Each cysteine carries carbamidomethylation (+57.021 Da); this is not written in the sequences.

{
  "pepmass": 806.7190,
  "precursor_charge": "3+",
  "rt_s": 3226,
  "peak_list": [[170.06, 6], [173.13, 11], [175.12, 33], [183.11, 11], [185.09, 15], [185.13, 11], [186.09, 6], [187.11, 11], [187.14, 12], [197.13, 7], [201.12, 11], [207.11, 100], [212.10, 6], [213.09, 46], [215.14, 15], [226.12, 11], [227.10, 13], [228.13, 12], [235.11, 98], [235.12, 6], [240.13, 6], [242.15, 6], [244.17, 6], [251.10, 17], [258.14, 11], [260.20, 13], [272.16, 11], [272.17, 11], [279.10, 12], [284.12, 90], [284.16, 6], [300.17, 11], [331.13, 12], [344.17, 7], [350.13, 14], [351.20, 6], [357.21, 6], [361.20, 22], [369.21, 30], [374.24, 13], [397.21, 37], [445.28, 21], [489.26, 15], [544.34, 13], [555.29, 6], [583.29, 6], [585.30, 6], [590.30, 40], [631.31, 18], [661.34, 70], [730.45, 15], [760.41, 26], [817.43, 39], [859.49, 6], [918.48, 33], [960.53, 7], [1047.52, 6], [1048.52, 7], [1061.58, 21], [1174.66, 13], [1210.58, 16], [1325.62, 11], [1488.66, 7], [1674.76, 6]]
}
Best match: AYIPDAIWYDYETGVATQWR
Match confidence: 99%
PTMs: none
Molecular formula: C114H156N26O33
Calculated mass: 2417.1328 Da
Precursor mass error: +1.0 ppm
Bond coverage: 15 of 19
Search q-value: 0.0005
Residues the ladder does not order: A1-Y2, I3-A6
Peak assignments: 175.12 = y_1+, 361.20 = y_2+, 489.26 = y_3+, 590.30 = y_4+, 661.34 = y_5+, 760.41 = y_6+, 817.43 = y_7+, 918.48 = y_8+, 1047.52 = y_9+, 1210.58 = y_10+, 1325.62 = y_11+, 1488.66 = y_12+, 1674.76 = y_13+, 235.11 = b_2+, 631.31 = b_6+, 344.17 = y_2-NH3+, 207.11 = a_2+, 185.09 = internal PD-CO, 185.13 = internal AI, 213.09 = internal PD, 228.13 = internal GVA, 240.13 = internal TGV-H2O, 251.10 = internal YD-CO, 258.14 = internal TGV, 272.16 = internal VAT, 279.10 = internal YD, 284.12 = internal PDA, 300.17 = internal IW, 397.21 = internal IPDA, 583.29 = internal PDAIW, 1048.52 = y_9+ 13C

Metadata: Proteins were proteolysed with trypsin. Fragmentation by HCD; spectra measured on Q Exactive.